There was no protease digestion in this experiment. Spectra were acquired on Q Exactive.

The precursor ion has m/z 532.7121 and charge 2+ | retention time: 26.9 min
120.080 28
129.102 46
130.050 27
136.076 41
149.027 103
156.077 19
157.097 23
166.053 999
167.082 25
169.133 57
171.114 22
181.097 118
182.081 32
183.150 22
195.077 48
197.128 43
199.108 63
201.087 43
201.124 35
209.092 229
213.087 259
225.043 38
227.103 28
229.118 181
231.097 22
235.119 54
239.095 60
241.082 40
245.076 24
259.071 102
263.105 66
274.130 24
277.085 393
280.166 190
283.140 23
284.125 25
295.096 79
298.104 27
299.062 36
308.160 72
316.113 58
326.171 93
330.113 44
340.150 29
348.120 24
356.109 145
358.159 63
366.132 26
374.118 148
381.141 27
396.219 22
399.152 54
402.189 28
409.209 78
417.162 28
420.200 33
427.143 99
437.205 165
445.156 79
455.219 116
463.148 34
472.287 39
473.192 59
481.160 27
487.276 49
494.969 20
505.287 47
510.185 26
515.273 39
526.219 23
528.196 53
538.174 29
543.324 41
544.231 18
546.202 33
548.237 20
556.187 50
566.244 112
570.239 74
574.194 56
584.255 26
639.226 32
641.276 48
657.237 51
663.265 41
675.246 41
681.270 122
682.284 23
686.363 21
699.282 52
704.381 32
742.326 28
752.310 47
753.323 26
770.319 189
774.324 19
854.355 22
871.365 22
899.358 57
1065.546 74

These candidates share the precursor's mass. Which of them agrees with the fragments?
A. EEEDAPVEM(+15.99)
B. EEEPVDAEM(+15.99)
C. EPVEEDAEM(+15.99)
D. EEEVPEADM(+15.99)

C

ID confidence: 0.99
Fragment annotation:
y1	166.053
y2	295.096
y3	366.132
y4	481.160
b2	227.103
b3	326.171
b4	455.219
b5	584.255
b6	699.282
b7	770.319
b8	899.358
y2-CH4SO	231.097
y2-H2O	277.085
y3-H2O	348.120
y4-CH4SO	417.162
y4-H2O	463.148
y5-CH4SO	546.202
y6-CH4SO	675.246
b2-H2O	209.092
b3-H2O	308.160
b4-H2O	437.205
b5-H2O	566.244
b6-H2O	681.270
b7-H2O	752.310
a2	199.108
a7	742.326
a8	871.365
PV-CO internal	169.133
PV internal	197.128
AE internal	201.087
VE-CO internal	201.124
VE internal	229.118
ED internal	245.076
EDA-H2O internal	298.104
EDA internal	316.113
VEE-H2O internal	340.150
EED-H2O internal	356.109
VEE internal	358.159
EED internal	374.118
EEDA internal	445.156
PVEED internal	570.239
PVEEDA internal	641.276